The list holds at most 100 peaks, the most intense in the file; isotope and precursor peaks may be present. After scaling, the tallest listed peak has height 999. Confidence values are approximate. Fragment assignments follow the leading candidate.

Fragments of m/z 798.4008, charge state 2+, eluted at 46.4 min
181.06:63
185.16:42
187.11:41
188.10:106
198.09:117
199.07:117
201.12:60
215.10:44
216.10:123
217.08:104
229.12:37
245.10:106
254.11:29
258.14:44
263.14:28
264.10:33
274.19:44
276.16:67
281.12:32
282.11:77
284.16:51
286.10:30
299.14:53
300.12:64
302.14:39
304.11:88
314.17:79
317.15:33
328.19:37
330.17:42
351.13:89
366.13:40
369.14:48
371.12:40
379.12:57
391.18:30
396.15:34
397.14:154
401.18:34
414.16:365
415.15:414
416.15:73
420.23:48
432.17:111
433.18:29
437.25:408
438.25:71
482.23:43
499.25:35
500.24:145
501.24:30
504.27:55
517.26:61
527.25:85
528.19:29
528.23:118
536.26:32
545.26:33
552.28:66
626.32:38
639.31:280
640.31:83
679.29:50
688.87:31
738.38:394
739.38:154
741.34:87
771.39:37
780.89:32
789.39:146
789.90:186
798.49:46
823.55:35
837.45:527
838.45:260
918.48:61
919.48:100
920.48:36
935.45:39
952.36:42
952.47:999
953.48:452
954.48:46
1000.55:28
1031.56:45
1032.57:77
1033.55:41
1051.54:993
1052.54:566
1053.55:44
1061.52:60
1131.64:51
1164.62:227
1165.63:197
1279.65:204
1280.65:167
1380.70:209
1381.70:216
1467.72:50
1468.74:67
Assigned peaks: 274.19 y2 +VR, 437.25 y3 +Y, 552.28 y4 +D, 639.31 y5 +S, 738.38 y6 +V, 837.45 y7 +V, 952.47 y8 +D, 1051.54 y9 +V, 1164.62 y10 +I, 1279.65 y11 +D, 1380.70 y12 +T, 1467.72 y13 +S, 216.10 b2 +QS, 317.15 b3 +T, 432.17 b4 +D, 545.26 b5 +I, 420.23 y3-NH3, 935.45 y8-NH3, 198.09 b2-H2O, 199.07 b2-NH3, 299.14 b3-H2O, 300.12 b3-NH3, 414.16 b4-H2O, 415.15 b4-NH3, 527.25 b5-H2O, 528.23 b5-NH3, 626.32 b6-H2O, 741.34 b7-H2O, 188.10 a2, 517.26 a5, 789.39 precursor-H2O++, 187.11 int. VS, 201.12 int. DI-CO, 215.10 int. VD, 217.08 int. TD, 229.12 int. DI, 263.14 int. YV, 286.10 int. STD-H2O, 302.14 int. VSD, 304.11 int. STD, 314.17 int. VDV, 328.19 int. DIV, 330.17 int. TDI, 366.13 int. SDY, 416.15 b4-NH3 M+1, 433.18 b4 M+1, 438.25 y3 M+1, 640.31 y5 M+1, 739.38 y6 M+1, 789.90 precursor-H2O++ M+1, 838.45 y7 M+1, 953.48 y8 M+1, 954.48 y8 M+2, 1052.54 y9 M+1, 1053.55 y9 M+2, 1165.63 y10 M+1, 1280.65 y11 M+1, 1381.70 y12 M+1, 1468.74 y13 M+1
Best match: QSTDIVDVVSDYVR, 99%
Molecular formula: C68H110N18O26 | Mass error: +2.0 ppm | Bond coverage: 12 of 13 | Organism: Chlorobaculum tepidum | Observed mass: 1594.787 Da

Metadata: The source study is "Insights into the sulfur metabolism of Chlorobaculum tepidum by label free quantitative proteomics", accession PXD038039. Source organism: Chlorobaculum tepidum TLS. The sample: material: extracellular sulfur globules; time: 40 hours post incubation. The protease here was trypsin. MS2 fragmentation method: HCD.